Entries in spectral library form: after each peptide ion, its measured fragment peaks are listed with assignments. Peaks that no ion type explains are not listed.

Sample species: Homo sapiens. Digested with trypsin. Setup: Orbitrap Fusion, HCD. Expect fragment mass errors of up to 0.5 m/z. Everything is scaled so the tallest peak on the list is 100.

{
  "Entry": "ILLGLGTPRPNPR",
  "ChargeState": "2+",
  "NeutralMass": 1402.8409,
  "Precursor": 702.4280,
  "Mz": [175.09, 199.11, 227.14, 272.21, 397.30, 482.48, 483.28, 549.42, 589.48, 693.26, 837.54, 877.48, 894.40, 1047.53, 1048.53],
  "intensity": [89, 79, 71, 60, 29, 27, 39, 57, 64, 100, 44, 36, 29, 40, 29],
  "annotation": ["y1", "a2", "b2", "y2", "b4", "a5", "y4", "b6-H2O", "y11(2+)", "precursor-H2O(2+)", "y7", "y8-NH3", "y8", "y10-NH3", "y10-NH3 M+1"]
}
How sure: very strong

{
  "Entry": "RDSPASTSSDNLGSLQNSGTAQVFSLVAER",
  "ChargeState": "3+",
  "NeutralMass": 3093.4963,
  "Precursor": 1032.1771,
  "Mz": [129.12, 175.21, 272.11, 375.25, 474.31, 527.32, 587.32, 614.35, 616.54, 674.44, 675.46, 679.46, 715.35, 821.53, 920.53, 921.58, 1024.11, 1048.60, 1049.62, 1118.51, 1119.67, 1120.66, 1231.71, 1277.69, 1278.74, 1364.80, 1365.82, 1375.83, 1478.82, 1479.88],
  "intensity": [50, 49, 35, 79, 54, 51, 41, 42, 46, 90, 42, 36, 48, 88, 100, 50, 60, 89, 42, 63, 93, 80, 46, 92, 61, 68, 59, 33, 67, 34],
  "annotation": ["a1", "y1", "b2", "y3", "y4", "b5", "y5", "b6", "b12(2+)", "y6", "y6 M+1", "b14-H2O(2+)", "b7", "y7", "y8", "y8 M+1", "b21(2+)", "y9", "y9 M+1", "b11", "y10", "y10 M+1", "b12", "y12", "y12 M+1", "y13", "y13 M+1", "b14", "y14", "y14 M+1"]
}
How sure: very strong

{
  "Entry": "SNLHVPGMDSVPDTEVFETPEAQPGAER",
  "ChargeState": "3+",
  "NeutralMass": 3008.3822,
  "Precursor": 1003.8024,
  "Mz": [175.09, 185.15, 298.14, 315.23, 452.29, 523.31, 529.30, 530.29, 551.37, 552.33, 657.35, 728.41, 729.39, 790.59, 818.49, 857.58, 954.49, 955.48, 1055.51, 1056.53, 1119.56, 1137.54, 1138.60, 1153.21, 1184.67, 1331.62],
  "intensity": [19, 6, 6, 8, 15, 11, 45, 10, 40, 9, 12, 15, 7, 8, 9, 8, 100, 42, 36, 17, 18, 40, 24, 18, 26, 23],
  "annotation": ["y1", "b2-NH3", "b3-NH3", "b3", "b4", "a5", "y5", "y5 M+1", "b5", "b5 M+1", "y6", "y7", "y7 M+1", "b15(2+)", "b8-H2O", "y8", "y9", "y9 M+1", "y10", "y10 M+1", "b11-H2O", "b11", "b11 M+1", "y21(2+)", "y11", "y12"]
}
How sure: very strong

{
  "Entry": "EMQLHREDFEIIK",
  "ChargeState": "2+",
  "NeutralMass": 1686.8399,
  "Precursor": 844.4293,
  "Mz": [129.10, 147.21, 242.20, 243.11, 260.24, 356.25, 371.15, 373.30, 374.33, 389.23, 502.37, 594.00, 649.56, 658.59, 835.68, 924.37, 1039.50, 1040.49, 1049.53, 1186.62, 1287.66, 1297.60, 1299.71, 1315.59, 1316.57, 1400.75, 1428.71, 1429.68, 1541.76, 1542.82],
  "intensity": [16, 23, 4, 4, 28, 3, 3, 9, 3, 5, 5, 10, 28, 100, 36, 2, 14, 9, 4, 8, 2, 3, 4, 20, 18, 3, 16, 16, 6, 5],
  "annotation": ["y1-H2O", "y1", "y2-H2O", "b2-H2O", "y2", "y3-NH3", "b3-H2O", "y3", "y3 M+1", "b3", "y4", "y9(2+) or b9(2+)", "y5", "b10(2+)", "precursor-H2O(2+)", "b7", "b8", "b8 M+1", "y8", "y9 or b9", "a10", "b10-H2O", "y10", "b10", "b10 M+1", "a11", "b11", "b11 M+1", "b12", "b12 M+1"]
}
How sure: very strong

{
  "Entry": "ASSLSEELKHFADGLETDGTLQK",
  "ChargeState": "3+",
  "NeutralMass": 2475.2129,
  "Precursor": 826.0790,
  "Mz": [129.08, 147.20, 159.08, 228.14, 246.25, 341.19, 546.33, 650.91, 661.30, 708.50, 762.46, 891.55, 951.61, 1059.75, 1061.53, 1064.49, 1065.55, 1176.57, 1177.66, 1247.60, 1248.69, 1394.71],
  "intensity": [38, 31, 31, 57, 24, 22, 28, 19, 16, 31, 26, 49, 41, 100, 38, 23, 30, 27, 17, 25, 18, 13],
  "annotation": ["y1-H2O", "y1", "b2", "b3-H2O", "b3", "b4-H2O", "y5", "b12(2+)", "y6", "b13(2+)", "y7", "y8", "y17(2+)", "y19(2+)", "y10", "b10-H2O", "b10-NH3", "y11", "y11 M+1", "y12", "y12 M+1", "y13"]
}
How sure: very strong